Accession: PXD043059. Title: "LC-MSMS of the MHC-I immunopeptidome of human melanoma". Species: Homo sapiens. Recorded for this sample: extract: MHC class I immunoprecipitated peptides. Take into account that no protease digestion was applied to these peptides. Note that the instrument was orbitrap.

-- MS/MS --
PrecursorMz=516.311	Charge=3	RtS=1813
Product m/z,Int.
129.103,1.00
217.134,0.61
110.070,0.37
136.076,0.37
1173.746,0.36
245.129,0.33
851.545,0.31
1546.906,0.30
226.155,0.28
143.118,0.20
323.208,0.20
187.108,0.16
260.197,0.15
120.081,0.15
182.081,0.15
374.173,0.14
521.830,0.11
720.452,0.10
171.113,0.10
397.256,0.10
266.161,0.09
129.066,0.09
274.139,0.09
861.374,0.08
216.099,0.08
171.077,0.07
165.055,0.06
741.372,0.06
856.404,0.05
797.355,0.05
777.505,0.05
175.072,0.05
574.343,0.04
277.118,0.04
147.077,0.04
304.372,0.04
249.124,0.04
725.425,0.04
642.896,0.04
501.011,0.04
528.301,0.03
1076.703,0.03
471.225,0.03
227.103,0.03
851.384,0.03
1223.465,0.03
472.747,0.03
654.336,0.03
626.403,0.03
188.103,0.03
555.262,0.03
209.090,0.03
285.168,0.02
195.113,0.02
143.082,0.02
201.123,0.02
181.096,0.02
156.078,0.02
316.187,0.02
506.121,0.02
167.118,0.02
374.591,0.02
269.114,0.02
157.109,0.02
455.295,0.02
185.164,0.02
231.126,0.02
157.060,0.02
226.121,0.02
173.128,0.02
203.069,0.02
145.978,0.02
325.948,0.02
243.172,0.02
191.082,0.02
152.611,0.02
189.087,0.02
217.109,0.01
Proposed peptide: PFEPPKPKTKHKL (prob. 0.99)
Mods: none
Formula: C74H119N19O17
Calculated mass: 1545.9031 Da
Share of listed intensity explained: 44%
Backbone bonds with an ion: 8 of 12
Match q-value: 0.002
Protein match: T-complex protein 1 subunit epsilon (CCT5, P48643)
Protein positions: 254-266
Precursor neutral mass: 1545.911 Da
Order not fixed by the main ion series: P5-K6, P7-K8, T9-K10, K12-L13
Identified fragments: 260.20: y2 +KL, 397.26: y3 +H, 626.40: y5 +TK, 851.55: y7 +PK, 1076.70: y9 +PK, 1173.75: y10 +P, 725.43: y12^2 +FE, 245.13: b2 +PF, 374.17: b3 +E, 471.23: b4 +P, 243.17: y2-NH3, 642.90: y11-H2O^2, 217.13: a2, 1546.91: prec, 323.21: internal PPK, 455.30: internal KPKT, 720.45: internal PKTKHK, 110.07: H immonium, 120.08: F immonium